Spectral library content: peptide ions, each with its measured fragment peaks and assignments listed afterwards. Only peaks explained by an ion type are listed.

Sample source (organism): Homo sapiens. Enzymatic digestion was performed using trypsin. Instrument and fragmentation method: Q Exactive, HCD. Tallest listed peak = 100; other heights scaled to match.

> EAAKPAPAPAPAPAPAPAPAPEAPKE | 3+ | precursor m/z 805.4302
- 1510.780, 7 (y16)
- 1408.755, 10 (b16)
- 1342.698, 45 (y14)
- 1245.646, 9 (y13)
- 1240.672, 29 (b14)
- 1174.608, 99 (y12)
- 1077.556, 15 (y11)
- 1072.576, 56 (b12)
- 1054.566, 15 (b12-H2O)
- 1044.584, 8 (a12)
- 1006.518, 100 (y10)
- 909.464, 7 (y9)
- 904.487, 87 (b10)
- 886.476, 24 (b10-H2O)
- 838.429, 72 (y8)
- 755.898, 8 (y16^2)
- 736.397, 42 (b8)
- 718.387, 24 (b8-H2O)
- 671.853, 21 (y14^2)
- 670.339, 46 (y6)
- 587.808, 32 (y12^2)
- 568.308, 14 (b6)
- 550.298, 14 (b6-H2O)
- 505.276, 33 (int. PAPAPA)
- 503.763, 39 (y10^2)
- 501.275, 8 (b11^2)
- 466.230, 11 (int. PAPEA)
- 452.747, 10 (b10^2)
- 444.244, 12 (y4)
- 443.744, 6 (b10-H2O^2)
- 419.718, 22 (y8^2)
- 417.229, 10 (b9^2)
- 408.224, 13 (b9-H2O^2)
- 373.208, 23 (y3)
- 371.191, 8 (y7^2)
- 337.187, 88 (int. PAPA)
- 298.139, 9 (int. APE)
- 266.150, 26 (int. PAP)
- 240.135, 8 (b5-H2O^2)
- 226.155, 13 (int. KP)
- 169.097, 86 (int. PA)
- 141.102, 50 (int. PA-CO)
Confidence: 99%

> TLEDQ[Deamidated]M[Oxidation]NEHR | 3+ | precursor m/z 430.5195
- 946.366, 3 (y7)
- 882.368, 5 (y7-CH4SO)
- 831.340, 4 (y6)
- 767.341, 6 (y6-CH4SO)
- 702.297, 6 (y5)
- 638.300, 9 (y5-CH4SO)
- 555.263, 18 (y4)
- 538.204, 6 (y8^2)
- 529.203, 12 (y8-H2O^2)
- 506.208, 6 (y8-CH4SO^2)
- 473.688, 10 (y7^2)
- 441.688, 6 (y7-CH4SO^2)
- 441.220, 8 (y3)
- 416.174, 4 (y6^2)
- 407.169, 8 (y6-H2O^2)
- 384.175, 5 (y6-CH4SO^2)
- 351.653, 5 (y5^2)
- 319.654, 2 (y5-CH4SO^2)
- 312.177, 24 (y2)
- 245.077, 6 (int. ED)
- 243.133, 4 (int. LE)
- 227.066, 7 (int. ED-H2O)
- 217.082, 5 (int. ED-CO)
- 215.139, 14 (b2)
- 197.129, 2 (b2-H2O)
- 187.144, 100 (a2)
- 175.119, 17 (y1)
- 112.087, 6 (immonium R-NH3)
- 110.071, 2 (immonium H)
- 102.055, 12 (immonium E)
Confidence: 99%

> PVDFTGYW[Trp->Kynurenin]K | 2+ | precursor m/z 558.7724
- 1019.481, 31 (y8)
- 920.413, 59 (y7)
- 902.400, 7 (y7-H2O)
- 805.386, 18 (y6)
- 658.319, 15 (y5)
- 500.251, 6 (y3)
- 459.223, 4 (b4)
- 421.171, 6 (int. DFTG)
- 354.145, 5 (int. YW[Trp->Kynurenin])
- 337.187, 16 (y2)
- 320.160, 13 (y2-NH3)
- 312.156, 26 (b3)
- 263.102, 4 (int. DF)
- 221.092, 4 (int. GY)
- 197.128, 24 (b2)
- 193.097, 4 (int. GY-CO)
- 169.133, 100 (a2)
- 147.113, 20 (y1)
- 136.076, 31 (immonium Y)
- 130.086, 15 (y1-NH3)
- 129.102, 52 (y1-H2O)
- 120.081, 26 (immonium F)
Confidence: 90%

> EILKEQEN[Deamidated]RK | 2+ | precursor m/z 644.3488
- 1045.561, 31 (y8)
- 985.481, 3 (b8)
- 932.477, 58 (y7)
- 804.382, 100 (y6)
- 787.354, 5 (y6-NH3)
- 786.369, 13 (y6-H2O)
- 675.340, 38 (y5)
- 635.342, 100 (p-H2O^2)
- 595.342, 4 (b5-H2O)
- 579.826, 10 (y9^2)
- 571.295, 28 (b9^2)
- 562.287, 3 (b9-H2O^2)
- 547.283, 5 (y4)
- 523.285, 69 (y8^2)
- 493.240, 9 (b8^2)
- 466.742, 33 (y7^2)
- 458.230, 3 (y7-NH3^2)
- 418.240, 17 (y3)
- 402.695, 4 (y6^2)
- 303.214, 26 (y2)
- 243.134, 46 (b2)
- 242.186, 28 (int. LK)
- 225.123, 4 (b2-H2O)
- 215.139, 54 (a2)
- 147.112, 11 (y1)
- 130.086, 3 (y1-NH3)
- 129.102, 81 (y1-H2O)
Confidence: 99%